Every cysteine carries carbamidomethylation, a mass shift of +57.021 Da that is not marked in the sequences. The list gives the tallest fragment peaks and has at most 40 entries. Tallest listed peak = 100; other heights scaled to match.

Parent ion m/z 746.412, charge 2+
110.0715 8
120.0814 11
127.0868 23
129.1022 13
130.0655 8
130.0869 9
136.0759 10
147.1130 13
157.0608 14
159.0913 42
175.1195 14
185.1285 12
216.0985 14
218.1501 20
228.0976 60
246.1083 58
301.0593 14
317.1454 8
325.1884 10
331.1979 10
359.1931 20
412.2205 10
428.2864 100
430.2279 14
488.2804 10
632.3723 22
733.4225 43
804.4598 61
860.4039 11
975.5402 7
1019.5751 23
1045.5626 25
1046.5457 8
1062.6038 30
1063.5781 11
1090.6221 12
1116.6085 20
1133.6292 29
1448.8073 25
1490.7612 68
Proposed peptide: SSALASK[+43.0058]ATGFPIAK - high
Modified residues: carbamylation on K7; Calculated mass: 1490.8093 Da; Explained intensity: 66%; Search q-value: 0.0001; Source protein: Carbamoyl phosphate synthase large chain (carB, P38100); Location: 307-321; Organism: Pseudomonas aeruginosa; Measured neutral mass: 1490.809 Da; Stretches of unproven order: S1-A3, G10-F11, P12-I13
Annotated peaks:
m/z 120.0814: imm F
m/z 129.1022: y1-H2O
m/z 130.0869: y1-NH3
m/z 147.1130: y1
m/z 157.0608: b2-H2O
m/z 185.1285: AL internal
m/z 218.1501: y2
m/z 228.0976: b3-H2O
m/z 246.1083: b3
m/z 331.1979: a4
m/z 359.1931: b4
m/z 412.2205: b5-H2O
m/z 428.2864: y4
m/z 430.2279: b5
m/z 488.2804: y9²⁺
m/z 632.3723: y6
m/z 733.4225: y7
m/z 804.4598: y8
m/z 1045.5626: y10-NH3
m/z 1062.6038: y10
m/z 1116.6085: y11-NH3
m/z 1133.6292: y11

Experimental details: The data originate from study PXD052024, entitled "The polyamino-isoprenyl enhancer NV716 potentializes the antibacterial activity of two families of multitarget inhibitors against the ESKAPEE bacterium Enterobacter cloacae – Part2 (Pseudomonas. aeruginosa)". Organism: Pseudomonas aeruginosa BWHPSA046. Conditions of this sample: strain: PAO1; material: total cell lysate; extract: streptavidin enrichment of desthiobiotin-clicked proteins. Protease: trypsin. Instrument | Q Exactive Plus. The peak lists were processed by MaxQuant, which moves fragments of known charge to their 1+ m/z.